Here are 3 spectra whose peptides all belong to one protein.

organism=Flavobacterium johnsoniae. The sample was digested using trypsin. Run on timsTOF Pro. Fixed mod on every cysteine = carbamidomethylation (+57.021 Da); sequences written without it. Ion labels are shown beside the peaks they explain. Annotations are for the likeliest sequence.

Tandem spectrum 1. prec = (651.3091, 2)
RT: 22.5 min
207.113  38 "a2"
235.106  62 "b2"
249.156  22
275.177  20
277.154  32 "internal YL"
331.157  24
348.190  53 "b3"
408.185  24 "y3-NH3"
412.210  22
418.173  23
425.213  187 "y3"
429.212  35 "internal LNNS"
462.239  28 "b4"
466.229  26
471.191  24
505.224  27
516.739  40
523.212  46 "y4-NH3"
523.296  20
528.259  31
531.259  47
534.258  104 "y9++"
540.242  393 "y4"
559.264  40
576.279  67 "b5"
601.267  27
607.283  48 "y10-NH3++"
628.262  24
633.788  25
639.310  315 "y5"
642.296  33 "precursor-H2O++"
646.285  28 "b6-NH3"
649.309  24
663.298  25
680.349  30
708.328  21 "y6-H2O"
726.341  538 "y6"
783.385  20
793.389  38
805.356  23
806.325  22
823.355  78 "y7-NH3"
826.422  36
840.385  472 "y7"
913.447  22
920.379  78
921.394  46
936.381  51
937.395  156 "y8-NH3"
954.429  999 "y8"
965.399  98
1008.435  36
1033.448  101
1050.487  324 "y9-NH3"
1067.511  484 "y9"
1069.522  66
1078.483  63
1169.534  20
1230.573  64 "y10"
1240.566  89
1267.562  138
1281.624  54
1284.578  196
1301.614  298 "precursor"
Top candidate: AYLNNSVDYSR [confident]

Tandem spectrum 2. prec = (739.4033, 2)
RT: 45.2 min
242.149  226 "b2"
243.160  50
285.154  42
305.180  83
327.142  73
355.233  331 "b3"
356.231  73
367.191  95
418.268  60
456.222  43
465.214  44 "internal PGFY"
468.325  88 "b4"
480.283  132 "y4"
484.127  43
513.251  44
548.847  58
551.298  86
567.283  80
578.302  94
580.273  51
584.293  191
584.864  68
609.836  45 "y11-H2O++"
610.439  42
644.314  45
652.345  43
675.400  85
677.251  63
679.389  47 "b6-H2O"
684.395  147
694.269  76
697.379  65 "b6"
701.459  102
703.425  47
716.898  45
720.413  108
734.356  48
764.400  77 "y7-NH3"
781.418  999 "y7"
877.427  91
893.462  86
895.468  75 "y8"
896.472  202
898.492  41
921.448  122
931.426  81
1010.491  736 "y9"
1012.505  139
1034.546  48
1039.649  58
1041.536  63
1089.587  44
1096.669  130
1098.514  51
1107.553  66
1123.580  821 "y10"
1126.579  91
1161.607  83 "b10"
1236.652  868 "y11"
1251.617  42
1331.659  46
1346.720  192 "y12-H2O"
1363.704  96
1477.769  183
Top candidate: LQIIDNPGFYIGK [confident]

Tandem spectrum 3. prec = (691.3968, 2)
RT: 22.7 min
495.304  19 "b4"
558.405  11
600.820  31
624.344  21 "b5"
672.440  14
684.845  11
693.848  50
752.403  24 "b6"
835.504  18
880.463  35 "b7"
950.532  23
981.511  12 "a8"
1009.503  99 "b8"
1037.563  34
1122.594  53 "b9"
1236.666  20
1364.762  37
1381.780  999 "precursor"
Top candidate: RLPQEQQELLK [confident]

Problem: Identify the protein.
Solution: non-specific protein-tyrosine kinase (wzc, A5FN22).

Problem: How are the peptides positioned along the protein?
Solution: LQIIDNPGFYIGK (206-218), AYLNNSVDYSR (354-364), RLPQEQQELLK (450-460).

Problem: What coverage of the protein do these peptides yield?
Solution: Residues covered: 35; residues in the protein: 815; coverage: 4%.